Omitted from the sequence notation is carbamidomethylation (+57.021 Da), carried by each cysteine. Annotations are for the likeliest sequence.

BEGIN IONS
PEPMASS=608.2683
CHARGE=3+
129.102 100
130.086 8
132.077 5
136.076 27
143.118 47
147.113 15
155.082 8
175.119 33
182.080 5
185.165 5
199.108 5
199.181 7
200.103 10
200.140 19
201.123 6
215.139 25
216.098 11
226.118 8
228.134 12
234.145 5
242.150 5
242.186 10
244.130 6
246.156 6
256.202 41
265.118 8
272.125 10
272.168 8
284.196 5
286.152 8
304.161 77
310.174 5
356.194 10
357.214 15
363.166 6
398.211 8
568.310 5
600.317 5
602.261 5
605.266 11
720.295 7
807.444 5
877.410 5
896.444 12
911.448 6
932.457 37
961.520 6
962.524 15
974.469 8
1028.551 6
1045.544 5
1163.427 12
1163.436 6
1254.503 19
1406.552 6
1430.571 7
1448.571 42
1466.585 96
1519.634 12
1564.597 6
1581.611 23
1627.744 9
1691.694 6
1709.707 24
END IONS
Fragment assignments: nothing assigned
Candidate peptides: not identified
Observed mass: 1821.783 Da

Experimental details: Sample from Mus musculus. Sample details: strain: NOD; material: pancreatic islets. Digestion protease: trypsin. Data were collected on timsTOF. Multiply charged fragments may be listed at their singly charged m/z, since the data were charge-deconvoluted.